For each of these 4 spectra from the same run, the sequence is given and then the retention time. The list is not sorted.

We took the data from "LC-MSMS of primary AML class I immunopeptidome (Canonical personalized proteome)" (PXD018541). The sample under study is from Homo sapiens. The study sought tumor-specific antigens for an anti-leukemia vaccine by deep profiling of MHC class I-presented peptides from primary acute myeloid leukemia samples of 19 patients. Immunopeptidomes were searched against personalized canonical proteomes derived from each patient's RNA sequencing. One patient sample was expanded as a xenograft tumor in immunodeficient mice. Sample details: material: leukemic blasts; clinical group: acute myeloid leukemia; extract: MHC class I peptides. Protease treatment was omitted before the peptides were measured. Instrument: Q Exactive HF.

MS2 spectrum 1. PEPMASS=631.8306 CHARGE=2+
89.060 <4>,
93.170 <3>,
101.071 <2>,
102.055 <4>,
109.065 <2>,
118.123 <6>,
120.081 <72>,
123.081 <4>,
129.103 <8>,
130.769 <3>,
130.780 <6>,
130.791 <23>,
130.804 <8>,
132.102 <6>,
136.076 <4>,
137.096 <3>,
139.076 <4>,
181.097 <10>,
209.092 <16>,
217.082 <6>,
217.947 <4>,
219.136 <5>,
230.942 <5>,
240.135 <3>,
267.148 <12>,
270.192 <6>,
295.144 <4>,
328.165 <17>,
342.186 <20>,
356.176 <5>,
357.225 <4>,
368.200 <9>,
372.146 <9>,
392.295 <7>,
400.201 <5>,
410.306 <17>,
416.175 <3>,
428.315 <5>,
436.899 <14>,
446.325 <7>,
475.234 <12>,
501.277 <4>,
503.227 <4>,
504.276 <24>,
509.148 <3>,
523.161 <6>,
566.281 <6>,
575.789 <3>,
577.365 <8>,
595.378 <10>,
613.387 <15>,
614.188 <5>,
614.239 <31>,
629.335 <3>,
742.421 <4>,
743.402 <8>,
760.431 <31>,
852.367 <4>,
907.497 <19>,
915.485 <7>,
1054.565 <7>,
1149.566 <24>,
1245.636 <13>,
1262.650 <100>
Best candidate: (-17.03)-QPFFQKRSEL [0.99]
Fragment annotation:
| m/z | ion |
|---|---|
| 132.10 | y1 |
| 504.28 | y4 |
| 760.43 | y6 |
| 907.50 | y7 |
| 1054.57 | y8 |
| 209.09 | b2 |
| 503.23 | b4 |
| 915.49 | b7 |
| 566.28 | b9 2+ |
| 742.42 | y6-H2O |
| 743.40 | y6-NH3 |
| 181.10 | a2 |
| 328.17 | a3 |
| 475.23 | a4 |
| 1262.65 | parent |
| 501.28 | KRSE internal |
| 101.07 | imm Q |
| 102.06 | imm E |
| 120.08 | imm F |
RT: 75.2 min

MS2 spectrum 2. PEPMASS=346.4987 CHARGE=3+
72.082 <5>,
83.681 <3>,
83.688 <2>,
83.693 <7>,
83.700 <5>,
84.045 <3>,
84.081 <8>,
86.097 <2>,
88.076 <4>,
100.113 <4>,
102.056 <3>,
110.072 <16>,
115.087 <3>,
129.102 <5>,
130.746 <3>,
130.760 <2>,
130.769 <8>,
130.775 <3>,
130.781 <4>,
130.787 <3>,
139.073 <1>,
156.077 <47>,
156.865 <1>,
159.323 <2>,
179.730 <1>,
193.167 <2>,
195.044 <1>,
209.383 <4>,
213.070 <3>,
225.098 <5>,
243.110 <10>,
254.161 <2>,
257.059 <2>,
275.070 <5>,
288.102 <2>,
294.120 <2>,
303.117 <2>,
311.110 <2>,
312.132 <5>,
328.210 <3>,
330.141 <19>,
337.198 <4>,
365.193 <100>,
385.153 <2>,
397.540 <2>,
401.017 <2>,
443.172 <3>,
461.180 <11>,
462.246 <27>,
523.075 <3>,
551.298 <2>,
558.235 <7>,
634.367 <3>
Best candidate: EPRPPMSSH [0.99]
Fragment annotation:
| m/z | ion |
|---|---|
| 156.08 | y1 |
| 243.11 | y2 |
| 330.14 | y3 |
| 461.18 | y4 |
| 558.24 | y5 |
| 225.10 | y2-H2O |
| 312.13 | y3-H2O |
| 443.17 | y4-H2O |
| 365.19 | b3-H2O |
| 462.25 | b4-H2O |
| 102.06 | a1 |
| 254.16 | PR internal |
| 84.05 | imm E-H2O |
| 110.07 | imm H |
RT: 18.6 min

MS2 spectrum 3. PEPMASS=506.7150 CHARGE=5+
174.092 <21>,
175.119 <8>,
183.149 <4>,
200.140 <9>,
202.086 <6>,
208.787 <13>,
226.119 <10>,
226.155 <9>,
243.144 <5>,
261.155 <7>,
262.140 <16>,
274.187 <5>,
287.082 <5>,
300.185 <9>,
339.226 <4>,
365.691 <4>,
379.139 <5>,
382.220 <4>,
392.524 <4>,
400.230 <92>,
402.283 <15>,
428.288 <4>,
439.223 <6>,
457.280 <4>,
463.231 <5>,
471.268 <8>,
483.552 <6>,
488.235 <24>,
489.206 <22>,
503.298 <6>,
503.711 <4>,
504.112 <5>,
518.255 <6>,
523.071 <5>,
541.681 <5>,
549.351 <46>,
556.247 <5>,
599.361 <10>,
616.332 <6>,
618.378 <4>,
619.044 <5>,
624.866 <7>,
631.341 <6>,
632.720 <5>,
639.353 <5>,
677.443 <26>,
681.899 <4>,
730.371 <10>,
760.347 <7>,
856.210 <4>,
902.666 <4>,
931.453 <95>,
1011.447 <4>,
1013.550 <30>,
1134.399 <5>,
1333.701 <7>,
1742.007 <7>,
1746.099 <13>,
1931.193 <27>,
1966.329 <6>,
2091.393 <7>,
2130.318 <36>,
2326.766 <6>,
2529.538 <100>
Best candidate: RKDAKSVKIKKNKDNVKFKVR [0.99]
Fragment annotation:
| m/z | ion |
|---|---|
| 175.12 | y1 |
| 274.19 | y2 |
| 402.28 | y3 |
| 549.35 | y4 |
| 677.44 | y5 |
| 339.23 | y5 2+ |
| 503.30 | y8 2+ |
| 1931.19 | y16 |
| 2130.32 | y18 |
| 400.23 | b3 |
| 471.27 | b4 |
| 599.36 | b5 |
| 300.19 | b5 2+ |
| 457.28 | b8 2+ |
| 428.29 | b11 3+ |
| 618.38 | b16 3+ |
| 382.22 | b3-H2O |
| 2529.54 | parent |
RT: 16.2 min

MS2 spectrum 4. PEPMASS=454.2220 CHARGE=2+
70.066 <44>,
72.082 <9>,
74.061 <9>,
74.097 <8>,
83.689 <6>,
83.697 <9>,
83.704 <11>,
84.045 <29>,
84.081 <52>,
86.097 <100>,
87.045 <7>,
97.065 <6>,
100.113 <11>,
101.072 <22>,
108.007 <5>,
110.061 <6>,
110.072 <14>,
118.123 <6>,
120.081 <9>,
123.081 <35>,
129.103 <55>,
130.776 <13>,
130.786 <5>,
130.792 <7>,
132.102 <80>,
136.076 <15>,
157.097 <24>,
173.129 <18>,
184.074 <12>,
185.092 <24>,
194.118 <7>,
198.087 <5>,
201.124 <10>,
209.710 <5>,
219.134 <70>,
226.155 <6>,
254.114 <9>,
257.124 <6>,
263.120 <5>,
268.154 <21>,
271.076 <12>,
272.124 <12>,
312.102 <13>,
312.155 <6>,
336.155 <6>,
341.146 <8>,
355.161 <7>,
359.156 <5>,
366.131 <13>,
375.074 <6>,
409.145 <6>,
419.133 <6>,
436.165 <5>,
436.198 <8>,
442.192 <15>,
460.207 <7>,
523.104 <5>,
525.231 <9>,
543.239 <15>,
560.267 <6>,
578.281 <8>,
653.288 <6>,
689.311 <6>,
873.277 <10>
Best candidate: SPSSTTQSL [0.99]
Fragment annotation:
| m/z | ion |
|---|---|
| 132.10 | y1 |
| 219.13 | y2 |
| 185.09 | b2 |
| 272.12 | b3 |
| 359.16 | b4 |
| 460.21 | b5 |
| 689.31 | b7 |
| 201.12 | y2-H2O |
| 254.11 | b3-H2O |
| 341.15 | b4-H2O |
| 442.19 | b5-H2O |
| 543.24 | b6-H2O |
| 157.10 | a2 |
| 70.07 | imm P |
| 74.06 | imm T |
| 84.05 | imm Q-NH3 |
| 86.10 | imm L/I |
| 101.07 | imm Q |
RT: 28.6 min